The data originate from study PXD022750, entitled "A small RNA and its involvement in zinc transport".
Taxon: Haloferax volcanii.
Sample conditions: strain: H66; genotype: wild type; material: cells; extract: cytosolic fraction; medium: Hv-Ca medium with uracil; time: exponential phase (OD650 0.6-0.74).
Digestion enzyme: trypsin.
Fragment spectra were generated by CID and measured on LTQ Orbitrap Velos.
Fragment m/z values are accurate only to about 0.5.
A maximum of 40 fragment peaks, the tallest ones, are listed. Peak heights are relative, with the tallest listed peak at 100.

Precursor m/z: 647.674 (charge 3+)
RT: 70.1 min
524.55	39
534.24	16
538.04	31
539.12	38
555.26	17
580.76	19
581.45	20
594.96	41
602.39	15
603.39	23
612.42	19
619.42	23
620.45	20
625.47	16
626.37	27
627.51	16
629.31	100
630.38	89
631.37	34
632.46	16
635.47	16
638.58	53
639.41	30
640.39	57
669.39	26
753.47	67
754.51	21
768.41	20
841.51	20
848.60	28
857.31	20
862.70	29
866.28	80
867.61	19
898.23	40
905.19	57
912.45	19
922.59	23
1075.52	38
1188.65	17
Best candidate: PIEDRDDAYLITHALAK 0.99
Molecular formula: C86H137N23O28
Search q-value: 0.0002
Neutral mass: 1940.000 Da
Identified fragments: 538.04 is b9++ or b14+++; 594.96 is b10++; 640.39 is y6; 753.47 is y7; 754.51 is y7 isotope; 841.51 is b7; 862.70 is b15++; 866.28 is y15++; 898.23 is b16++; 912.45 is b8; 922.59 is y16++; 1075.52 is b9; 1188.65 is b10